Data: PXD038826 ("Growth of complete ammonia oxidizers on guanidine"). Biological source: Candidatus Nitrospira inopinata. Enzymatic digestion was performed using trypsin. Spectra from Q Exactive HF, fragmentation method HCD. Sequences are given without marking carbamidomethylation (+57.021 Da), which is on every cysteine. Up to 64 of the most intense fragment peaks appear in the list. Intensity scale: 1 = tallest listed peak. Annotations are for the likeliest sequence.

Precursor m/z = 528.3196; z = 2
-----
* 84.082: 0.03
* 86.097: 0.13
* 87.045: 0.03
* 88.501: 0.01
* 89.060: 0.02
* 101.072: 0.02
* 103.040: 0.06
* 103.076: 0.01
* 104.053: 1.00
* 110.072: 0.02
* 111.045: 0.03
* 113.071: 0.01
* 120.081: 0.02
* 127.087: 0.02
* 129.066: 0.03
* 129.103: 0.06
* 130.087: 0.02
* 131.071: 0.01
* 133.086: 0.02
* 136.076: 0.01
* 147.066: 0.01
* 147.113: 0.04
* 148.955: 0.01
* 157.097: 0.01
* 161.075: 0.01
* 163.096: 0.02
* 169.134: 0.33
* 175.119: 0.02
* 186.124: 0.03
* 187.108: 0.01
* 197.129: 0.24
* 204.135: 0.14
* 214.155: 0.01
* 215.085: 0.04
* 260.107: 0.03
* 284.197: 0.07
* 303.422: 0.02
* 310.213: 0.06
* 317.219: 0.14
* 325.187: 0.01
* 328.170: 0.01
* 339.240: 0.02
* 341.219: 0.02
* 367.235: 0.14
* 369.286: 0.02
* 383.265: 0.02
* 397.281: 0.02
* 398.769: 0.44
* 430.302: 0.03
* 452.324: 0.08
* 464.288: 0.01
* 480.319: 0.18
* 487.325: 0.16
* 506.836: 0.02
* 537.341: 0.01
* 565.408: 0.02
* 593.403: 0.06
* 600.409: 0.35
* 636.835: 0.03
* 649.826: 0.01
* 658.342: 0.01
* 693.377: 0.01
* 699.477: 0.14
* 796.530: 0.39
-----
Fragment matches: M immonium = 104.053, y8(2+) = 398.769, y8 = 796.530, y6 = 600.409, internal PV-CO = 169.134, internal PV = 197.129, internal PVLGI = 480.319, y5 = 487.325, y2 = 204.135, internal PVLG = 367.235, y3 = 317.219, y7 = 699.477, L/I immonium = 86.097, internal LGI = 284.197, y1-H2O = 129.103, internal PVLGII = 593.403, internal PVL = 310.213, y1 = 147.113, y4 = 430.302, y2-H2O = 186.124, K-NH3 immonium = 84.082, b2 = 129.066, b3 = 260.107, internal LGII = 397.281, a2 = 101.072, internal VLGI = 383.265, internal GIIG = 341.219, y1-NH3 = 130.087, internal MPV = 328.170, y9(2+) = 464.288, y2-NH3 = 187.108
Call: AGMPVLGIIGK (confidence 99%)
Formula: C48H86N12O12S
Error: +3.6 ppm
Protein's organism: Candidatus Nitrospira
Order taken from the database: A1-G2